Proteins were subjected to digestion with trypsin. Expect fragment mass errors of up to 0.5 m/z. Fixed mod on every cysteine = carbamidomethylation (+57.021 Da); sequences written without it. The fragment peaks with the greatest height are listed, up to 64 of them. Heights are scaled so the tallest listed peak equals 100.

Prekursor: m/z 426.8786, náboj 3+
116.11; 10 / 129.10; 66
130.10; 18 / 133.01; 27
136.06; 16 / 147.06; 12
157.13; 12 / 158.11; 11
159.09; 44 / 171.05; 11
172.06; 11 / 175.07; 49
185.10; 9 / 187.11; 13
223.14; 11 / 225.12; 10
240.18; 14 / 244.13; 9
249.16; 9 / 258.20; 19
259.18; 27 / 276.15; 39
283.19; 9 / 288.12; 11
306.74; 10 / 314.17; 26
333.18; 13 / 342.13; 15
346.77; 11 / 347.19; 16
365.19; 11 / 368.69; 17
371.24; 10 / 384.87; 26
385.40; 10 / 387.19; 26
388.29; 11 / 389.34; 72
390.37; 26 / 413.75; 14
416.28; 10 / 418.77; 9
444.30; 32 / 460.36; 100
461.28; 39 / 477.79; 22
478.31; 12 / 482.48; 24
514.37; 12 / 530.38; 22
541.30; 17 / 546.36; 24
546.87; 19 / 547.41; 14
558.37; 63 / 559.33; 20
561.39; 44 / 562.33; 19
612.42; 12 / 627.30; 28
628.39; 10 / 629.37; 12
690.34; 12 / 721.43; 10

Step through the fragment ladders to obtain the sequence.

The precursor ion (m/z 426.8786, charge 3+) has a neutral mass of 1277.614 Da.

y series, read from the C-terminus, starting from water plus a proton (19.018):
y1 175.07: +156.05 = R
y2 276.15: +101.08 = T
y3 389.34: +113.19 = L/I
y4 460.36: +71.02 = A
y5 561.39: +101.03 = T
y6 721.43: +160.04 = C(+57.02)
Subtract the last y ion from the whole peptide (MH+): 557.19 = an unassigned stretch

The b ions, taken from the N-terminus, build up from a proton (1.007):
b2 258.20: +257.19 = a gap that could be A + W, or C(+57.02) + P, or E + K/Q, or R + T
b3 387.19: +128.99 = E
b4 444.30: +57.11 = G
b5 558.37: +114.07 = N

Result: <257.19>EGNCTALTR, incomplete where a mass is shown. I and L are not distinguished.

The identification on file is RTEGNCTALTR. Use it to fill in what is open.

257.19 Da is RT, whose residues add up to 257.149.
The peptide's calculated mass is 1277.615 Da.

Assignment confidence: near certain, 99%
Peaks accounted for: 129.10 is a(1) | 157.13 is y(1)-H2O | 175.07 is y(1) | 240.18 is b(2)-H2O | 258.20 is b(2) | 259.18 is y(2)-NH3 | 276.15 is y(2) | 371.24 is y(3)-H2O | 387.19 is b(3) | 389.34 is y(3) | 390.37 is y(3) iso1 | 416.28 is a(4) | 444.30 is b(4) | 460.36 is y(4) | 461.28 is y(4) iso1 | 558.37 is b(5) | 559.33 is b(5) iso1 | 561.39 is y(5) | 562.33 is y(5) iso1 | 721.43 is y(6)